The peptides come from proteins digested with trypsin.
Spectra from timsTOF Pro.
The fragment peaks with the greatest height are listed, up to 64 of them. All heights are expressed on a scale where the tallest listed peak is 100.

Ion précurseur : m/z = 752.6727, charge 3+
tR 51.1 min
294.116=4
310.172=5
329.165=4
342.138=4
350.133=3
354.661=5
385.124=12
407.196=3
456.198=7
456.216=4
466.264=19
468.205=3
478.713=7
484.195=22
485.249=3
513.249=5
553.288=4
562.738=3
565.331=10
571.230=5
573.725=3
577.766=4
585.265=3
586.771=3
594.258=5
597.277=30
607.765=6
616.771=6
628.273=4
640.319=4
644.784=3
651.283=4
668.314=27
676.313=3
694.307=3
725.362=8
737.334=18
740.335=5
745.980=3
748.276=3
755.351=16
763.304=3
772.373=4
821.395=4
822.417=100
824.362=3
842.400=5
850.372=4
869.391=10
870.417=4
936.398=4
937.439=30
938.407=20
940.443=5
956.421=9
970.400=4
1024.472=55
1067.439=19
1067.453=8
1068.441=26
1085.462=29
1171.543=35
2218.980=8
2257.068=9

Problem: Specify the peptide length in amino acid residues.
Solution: Residue count: 20.

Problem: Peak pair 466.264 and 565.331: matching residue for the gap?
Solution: A gap of 99.067 fits valine (V), residue mass 99.068.

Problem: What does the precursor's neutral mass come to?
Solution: Using (m/z − 1.00728) × 3, the mass is 2254.996 Da.

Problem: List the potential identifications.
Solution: SC(cam)HVLASNSEFSDPC(cam)VGVYK
Probability: 99%

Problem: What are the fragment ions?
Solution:
- y2, 310.172
- int(FSD), 350.133
- b3, 385.124
- a4, 456.198
- y4, 466.264
- b9²⁺, 478.713
- b4, 484.195
- int(PC(cam)VGV), 513.249
- y5, 565.331
- y10-NH3²⁺, 577.766
- b5, 597.277
- b11-H2O²⁺, 607.765
- b11²⁺, 616.771
- a6, 640.319
- b12-H2O²⁺, 651.283
- b6, 668.314
- int(PC(cam)VGVY), 676.313
- y12²⁺, 694.307
- y6, 725.362
- b7-H2O, 737.334
- b7, 755.351
- y7, 822.417
- b8, 869.391
- y8, 937.439
- b9-H2O, 938.407
- b9, 956.421
- y9, 1024.472
- b10-H2O, 1067.453
- b10-NH3, 1068.441
- b10, 1085.462
- y10, 1171.543